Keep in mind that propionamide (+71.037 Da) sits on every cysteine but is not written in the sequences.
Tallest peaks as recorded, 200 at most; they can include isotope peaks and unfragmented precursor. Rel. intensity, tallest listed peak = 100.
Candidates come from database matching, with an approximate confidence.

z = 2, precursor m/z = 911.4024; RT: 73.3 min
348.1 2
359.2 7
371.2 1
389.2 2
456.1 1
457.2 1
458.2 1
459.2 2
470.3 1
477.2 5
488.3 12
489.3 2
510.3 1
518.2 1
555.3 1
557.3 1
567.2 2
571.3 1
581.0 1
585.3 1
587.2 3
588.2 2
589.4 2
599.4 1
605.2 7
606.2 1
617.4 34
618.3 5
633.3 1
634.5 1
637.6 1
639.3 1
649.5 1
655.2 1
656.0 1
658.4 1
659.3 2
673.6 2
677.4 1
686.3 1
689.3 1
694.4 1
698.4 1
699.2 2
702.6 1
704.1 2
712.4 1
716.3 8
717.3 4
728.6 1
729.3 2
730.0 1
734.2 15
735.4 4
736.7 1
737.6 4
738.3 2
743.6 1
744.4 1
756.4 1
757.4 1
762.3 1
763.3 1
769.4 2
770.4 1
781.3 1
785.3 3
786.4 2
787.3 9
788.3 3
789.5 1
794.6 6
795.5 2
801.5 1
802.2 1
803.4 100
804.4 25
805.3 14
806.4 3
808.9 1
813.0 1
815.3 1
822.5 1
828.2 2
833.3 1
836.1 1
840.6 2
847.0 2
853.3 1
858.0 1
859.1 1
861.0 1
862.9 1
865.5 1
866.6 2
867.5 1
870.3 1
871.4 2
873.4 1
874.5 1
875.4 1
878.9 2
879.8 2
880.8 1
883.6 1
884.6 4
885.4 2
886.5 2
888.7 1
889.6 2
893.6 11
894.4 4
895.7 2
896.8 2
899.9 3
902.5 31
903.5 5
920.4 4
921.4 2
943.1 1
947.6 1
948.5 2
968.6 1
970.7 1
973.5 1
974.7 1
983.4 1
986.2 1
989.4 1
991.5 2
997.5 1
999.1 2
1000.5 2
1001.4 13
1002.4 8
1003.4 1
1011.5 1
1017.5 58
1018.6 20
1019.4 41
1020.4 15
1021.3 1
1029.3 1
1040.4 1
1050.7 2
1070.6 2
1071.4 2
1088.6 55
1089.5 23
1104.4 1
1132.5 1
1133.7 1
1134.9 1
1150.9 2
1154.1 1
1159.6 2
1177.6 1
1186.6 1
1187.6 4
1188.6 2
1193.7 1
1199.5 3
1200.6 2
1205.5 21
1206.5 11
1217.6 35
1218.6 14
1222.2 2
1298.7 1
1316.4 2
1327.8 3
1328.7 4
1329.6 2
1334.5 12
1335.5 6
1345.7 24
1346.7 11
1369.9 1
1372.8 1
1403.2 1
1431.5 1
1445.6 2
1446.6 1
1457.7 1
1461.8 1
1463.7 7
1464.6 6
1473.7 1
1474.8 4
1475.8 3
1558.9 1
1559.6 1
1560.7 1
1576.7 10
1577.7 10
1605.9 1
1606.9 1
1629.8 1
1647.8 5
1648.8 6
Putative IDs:
  TDMEQEADVWEEIAR [99%]
Formula: C76H116N20O30S
Calculated monoisotopic mass: 1820.7887 Da
Share of listed intensity explained: 71%
Backbone bonds with an ion: 12 of 14
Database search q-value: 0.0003
Source protein: Phenylalanine--tRNA ligase beta subunit (pheT, Q189P6)
Location: 460-474
Species: Clostridioides difficile
Identified fragments:
y_3 359.2
b_4-H2O 459.2
b_4 477.2
y_4 488.3
y_4 isotope 489.3
b_5-H2O 587.2
b_5 605.2
b_5 isotope 606.2
y_5 617.4
y_5 isotope 618.3
b_6-H2O 716.3
b_6 734.2
b_6 isotope 735.4
b_7-H2O 787.3
y_6 803.4
y_6 isotope 804.4
y_7-H2O 884.6
y_7-H2O isotope 885.4
b_8 920.4
b_8 isotope 921.4
b_9-H2O 1001.4
y_8 1017.5
y_8 isotope 1018.6
b_9 1019.4
b_9 isotope 1020.4
y_9 1088.6
y_9 isotope 1089.5
b_10-H2O 1187.6
b_10-H2O isotope 1188.6
y_10-H2O 1199.5
b_10 1205.5
b_10 isotope 1206.5
y_10 1217.6
y_10 isotope 1218.6
b_11-H2O 1316.4
y_11-NH3 1328.7
y_11-NH3 isotope 1329.6
b_11 1334.5
b_11 isotope 1335.5
y_11 1345.7
y_11 isotope 1346.7
b_12-H2O 1445.6
b_12-H2O isotope 1446.6
b_12 1463.7
b_12 isotope 1464.6
y_12 1474.8
y_12 isotope 1475.8
b_13 1576.7
b_13 isotope 1577.7
b_14 1647.8
b_14 isotope 1648.8

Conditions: Sample: Clostridioides difficile 630. Sample details: strain: 630Δerm; material: cells; extract: cytosolic protein fraction; medium: brain heart infusion (BHI) complex medium; time: late exponential phase; internal standard: 15N-labelled cells grown on 15N-CDCM. Digestion of the proteins employed trypsin. Spectra were recorded on LTQ Orbitrap Velos using CID fragmentation. Fragment masses are of low resolution, good to about 0.5 m/z.